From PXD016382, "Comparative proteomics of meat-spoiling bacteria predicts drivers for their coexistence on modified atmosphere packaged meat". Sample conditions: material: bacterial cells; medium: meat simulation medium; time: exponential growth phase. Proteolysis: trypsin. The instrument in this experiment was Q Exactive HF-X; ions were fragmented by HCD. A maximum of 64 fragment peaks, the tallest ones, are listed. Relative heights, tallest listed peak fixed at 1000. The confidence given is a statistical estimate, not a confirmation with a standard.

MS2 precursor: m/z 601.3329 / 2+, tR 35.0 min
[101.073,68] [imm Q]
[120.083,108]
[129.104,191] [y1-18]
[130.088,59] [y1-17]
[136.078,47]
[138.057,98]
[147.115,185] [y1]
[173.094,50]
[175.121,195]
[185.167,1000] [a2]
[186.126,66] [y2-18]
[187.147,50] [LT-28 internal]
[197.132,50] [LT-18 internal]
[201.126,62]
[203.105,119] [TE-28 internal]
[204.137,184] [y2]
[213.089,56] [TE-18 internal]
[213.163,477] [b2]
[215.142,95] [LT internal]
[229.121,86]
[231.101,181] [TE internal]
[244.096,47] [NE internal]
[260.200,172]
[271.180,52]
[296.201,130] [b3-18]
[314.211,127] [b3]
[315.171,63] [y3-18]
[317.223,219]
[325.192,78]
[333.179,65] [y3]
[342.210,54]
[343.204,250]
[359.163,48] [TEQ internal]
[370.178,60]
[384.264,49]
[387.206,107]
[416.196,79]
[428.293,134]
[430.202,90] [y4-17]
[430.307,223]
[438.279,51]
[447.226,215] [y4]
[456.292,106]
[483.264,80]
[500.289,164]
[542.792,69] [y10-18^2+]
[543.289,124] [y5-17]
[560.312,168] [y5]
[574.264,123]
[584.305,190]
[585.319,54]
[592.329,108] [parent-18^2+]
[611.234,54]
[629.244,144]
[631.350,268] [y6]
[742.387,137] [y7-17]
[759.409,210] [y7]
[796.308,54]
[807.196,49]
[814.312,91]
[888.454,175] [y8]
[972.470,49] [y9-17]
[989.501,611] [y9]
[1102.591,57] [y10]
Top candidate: VLTEQALNEGK - firm, 99%
Modifications: none; Precursor error: +13.5 ppm; Bonds covered: 10 of 10; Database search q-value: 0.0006; Protein: Elongation factor Ts (tsf, A0AAW8RBL8); Observed mass: 1200.651 Da